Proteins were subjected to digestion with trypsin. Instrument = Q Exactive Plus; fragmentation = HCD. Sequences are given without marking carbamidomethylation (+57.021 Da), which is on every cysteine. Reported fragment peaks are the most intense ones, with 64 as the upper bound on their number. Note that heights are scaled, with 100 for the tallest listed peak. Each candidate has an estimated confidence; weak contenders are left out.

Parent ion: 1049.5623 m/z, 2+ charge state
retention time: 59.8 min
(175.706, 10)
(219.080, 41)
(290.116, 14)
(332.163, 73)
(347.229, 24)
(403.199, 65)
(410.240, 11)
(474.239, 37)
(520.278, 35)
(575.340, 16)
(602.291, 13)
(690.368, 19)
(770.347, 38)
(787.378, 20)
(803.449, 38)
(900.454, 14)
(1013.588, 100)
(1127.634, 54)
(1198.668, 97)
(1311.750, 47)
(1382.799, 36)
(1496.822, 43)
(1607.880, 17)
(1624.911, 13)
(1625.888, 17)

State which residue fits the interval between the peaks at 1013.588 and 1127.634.
For a gap of 114.046, the match is asparagine (N), with residue mass 114.043.

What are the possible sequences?
ALM(+15.99)AAQNAIANPLLDEVSLK
Probability correct: 98%
Alternative assignments: -

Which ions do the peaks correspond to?
347.229 (y3); 575.340 (y5); 690.368 (y6); 803.449 (y7); 1013.588 (y9); 1127.634 (y10); 1198.668 (y11); 1311.750 (y12); 1382.799 (y13); 1496.822 (y14); 1624.911 (y15); 332.163 (b3); 403.199 (b4); 474.239 (b5); 602.291 (b6); 787.378 (b8); 900.454 (b9); 1607.880 (y15-17); 410.240 (b5-64); 770.347 (b8-17); 219.080 (int M(+15.99)A); 290.116 (int M(+15.99)AA)

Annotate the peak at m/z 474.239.
m/z 474.239 = b5; the first 5 residues (ALMAA), charge 1+.

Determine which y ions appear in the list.
y3, y5, y6, y7, y9, y10, y11, y12, y13, y14 and y15.

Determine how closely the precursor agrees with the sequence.
The mass error is -1.9 ppm, as the calculated m/z is 1049.5643.

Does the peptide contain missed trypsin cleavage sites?
No missed cleavages.